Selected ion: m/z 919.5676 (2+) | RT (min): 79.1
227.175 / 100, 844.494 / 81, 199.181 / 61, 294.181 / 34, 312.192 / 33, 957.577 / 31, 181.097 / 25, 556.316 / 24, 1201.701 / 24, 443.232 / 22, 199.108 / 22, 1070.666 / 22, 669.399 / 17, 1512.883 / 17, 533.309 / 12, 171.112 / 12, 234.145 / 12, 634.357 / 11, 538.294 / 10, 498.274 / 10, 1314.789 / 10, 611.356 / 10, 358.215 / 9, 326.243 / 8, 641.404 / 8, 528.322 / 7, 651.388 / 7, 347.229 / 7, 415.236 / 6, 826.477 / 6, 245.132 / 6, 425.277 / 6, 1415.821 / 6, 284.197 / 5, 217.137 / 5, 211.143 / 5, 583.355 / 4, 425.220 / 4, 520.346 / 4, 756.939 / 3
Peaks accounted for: 234.145 y2, 347.229 y3, 533.309 y4, 634.357 y5, 844.494 y7, 957.577 y8, 1070.666 y9, 1201.701 y10, 1314.789 y11, 1415.821 y12, 1512.883 y13, 756.939 y13^2, 227.175 b2, 326.243 b3, 826.477 y7-18, 199.181 a2, 171.112 internal PT-28, 181.097 internal PT-18, 199.108 internal PT, 211.143 internal LP, 217.137 internal IM-28, 245.132 internal IM, 294.181 internal PTI-18, 312.192 internal PTI, 358.215 internal IML, 425.277 internal LPLT, 443.232 internal PTIM, 498.274 internal PLTW, 556.316 internal PTIML, 611.356 internal PLTWL, 669.399 internal PTIMLL
Peptide matches:
1) LIVPTIMLLPLTWLSK (0.99)
Mass error: +3.0 ppm
Explained intensity: 92%
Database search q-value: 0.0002
Organism: Homo sapiens

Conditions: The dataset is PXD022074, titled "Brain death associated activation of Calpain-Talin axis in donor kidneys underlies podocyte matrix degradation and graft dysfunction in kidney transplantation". Sample: Homo sapiens. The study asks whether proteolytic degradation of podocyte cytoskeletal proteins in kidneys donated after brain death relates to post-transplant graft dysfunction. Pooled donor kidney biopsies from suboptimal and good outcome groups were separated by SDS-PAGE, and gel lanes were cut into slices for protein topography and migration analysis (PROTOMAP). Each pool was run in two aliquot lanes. Recorded for this sample: run type: fraction series; material: kidney cortex biopsy, pooled; fraction: gel slice 06. The peptides come from proteins digested with trypsin. MS used: Q Exactive HF.